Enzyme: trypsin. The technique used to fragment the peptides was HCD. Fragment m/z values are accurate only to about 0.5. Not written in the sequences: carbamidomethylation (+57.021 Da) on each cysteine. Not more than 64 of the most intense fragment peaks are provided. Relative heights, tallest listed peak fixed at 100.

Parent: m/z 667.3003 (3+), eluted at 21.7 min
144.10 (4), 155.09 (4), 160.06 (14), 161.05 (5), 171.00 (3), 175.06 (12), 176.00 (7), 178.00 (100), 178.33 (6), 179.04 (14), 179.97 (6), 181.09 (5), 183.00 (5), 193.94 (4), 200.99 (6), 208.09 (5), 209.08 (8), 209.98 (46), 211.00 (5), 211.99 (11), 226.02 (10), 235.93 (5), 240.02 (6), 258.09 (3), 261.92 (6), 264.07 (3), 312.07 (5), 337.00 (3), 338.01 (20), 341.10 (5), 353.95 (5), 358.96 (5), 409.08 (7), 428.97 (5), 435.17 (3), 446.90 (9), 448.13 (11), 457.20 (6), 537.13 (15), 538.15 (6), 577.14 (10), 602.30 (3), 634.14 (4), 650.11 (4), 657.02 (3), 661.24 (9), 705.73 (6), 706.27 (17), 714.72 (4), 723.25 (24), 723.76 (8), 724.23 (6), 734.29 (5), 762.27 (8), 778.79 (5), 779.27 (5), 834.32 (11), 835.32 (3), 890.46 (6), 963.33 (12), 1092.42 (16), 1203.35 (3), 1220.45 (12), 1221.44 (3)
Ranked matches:
1. QPEAEPQQEEKEEASDR (prob. 0.99)
Mods: none | Formula: C80H126N24O36 | Calculated monoisotopic mass: 1998.8767 Da | Precursor error: +1.2 ppm | Intensity explained: 54%
Peak identities:
  178.00 b3²⁺
  723.25 y12²⁺
  338.01 b3-NH3
  706.27 y6
  1092.42 y9
  537.13 b5-H2O
  1220.45 y10
  175.06 y1
  963.33 y8
  834.32 y7
  448.13 y4
  226.02 b2
  577.14 y5
  661.24 precursor-H2O³⁺
  209.08 b2-NH3
  762.27 b7-H2O
  409.08 b4-NH3
  208.09 b2-H2O
  634.14 b6-H2O
  1221.44 y10 13C
  835.32 y7 13C
  337.00 b3-H2O